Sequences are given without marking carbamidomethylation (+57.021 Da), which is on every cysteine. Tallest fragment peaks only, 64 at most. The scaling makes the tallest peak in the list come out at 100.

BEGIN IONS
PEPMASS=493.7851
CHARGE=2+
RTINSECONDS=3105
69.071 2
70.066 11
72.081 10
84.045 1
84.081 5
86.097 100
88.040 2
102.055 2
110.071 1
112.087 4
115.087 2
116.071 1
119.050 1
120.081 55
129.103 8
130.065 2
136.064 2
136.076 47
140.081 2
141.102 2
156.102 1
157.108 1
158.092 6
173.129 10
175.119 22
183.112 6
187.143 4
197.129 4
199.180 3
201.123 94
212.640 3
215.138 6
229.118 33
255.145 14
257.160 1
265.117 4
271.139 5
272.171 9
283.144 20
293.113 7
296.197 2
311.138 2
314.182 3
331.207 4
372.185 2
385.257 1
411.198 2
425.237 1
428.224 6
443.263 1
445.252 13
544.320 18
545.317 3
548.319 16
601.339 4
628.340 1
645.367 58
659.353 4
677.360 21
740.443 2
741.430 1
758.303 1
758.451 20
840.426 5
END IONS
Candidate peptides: {"DLITVNGVR": "99%"}
Modified residues: none | Error: +0.0 ppm | Share of listed intensity explained: 60% | Bonds covered: 6 of 8 | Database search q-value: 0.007 | Neutral mass: 985.556 Da | Residues whose order the peaks leave open: D1-L2, G7-V8
Fragment annotation: [(72.08, "imm V"), (86.10, "imm L/I"), (88.04, "a1+"), (112.09, "imm R-NH3"), (157.11, "y1-H2O+"), (158.09, "y1-NH3+"), (175.12, "y1+"), (187.14, "int. IT-CO"), (197.13, "int. IT-H2O"), (201.12, "a2+"), (215.14, "int. IT"), (229.12, "b2+"), (257.16, "y2-NH3+"), (271.14, "int. VNG"), (314.18, "y3-NH3+"), (331.21, "y3+"), (372.19, "int. TVNG"), (425.24, "b4-H2O+"), (428.22, "y4-NH3+"), (445.25, "y4+"), (544.32, "y5+"), (628.34, "y6-NH3+"), (645.37, "y6+"), (740.44, "y7-H2O+"), (741.43, "y7-NH3+"), (758.45, "y7+")]
Probable co-eluting peptide: FYEYLPR, charge 2, m/z 494.25; its peaks: y2+ 272.17, b2+ 311.14, y3+ 385.26, y4+ 548.32, y5+ 677.36, y6+ 840.43

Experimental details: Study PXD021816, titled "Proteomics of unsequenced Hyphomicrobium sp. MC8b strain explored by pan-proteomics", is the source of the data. The sample comes from Hyphomicrobium sp. MC8b. Cell pellets lysed in LDS buffer with bead beating; short SDS-PAGE, single gel band in-gel trypsin digestion; nanoLC C18 90-min gradient on Q Exactive HF, Top20 data-dependent HCD, label-free quantification. Recorded for this sample: strain: MC8b; material: cells; medium: mineral minimal medium; time: exponential phase; genome: PRJEB40967. Digestion: trypsin. Data acquired on Q Exactive HF.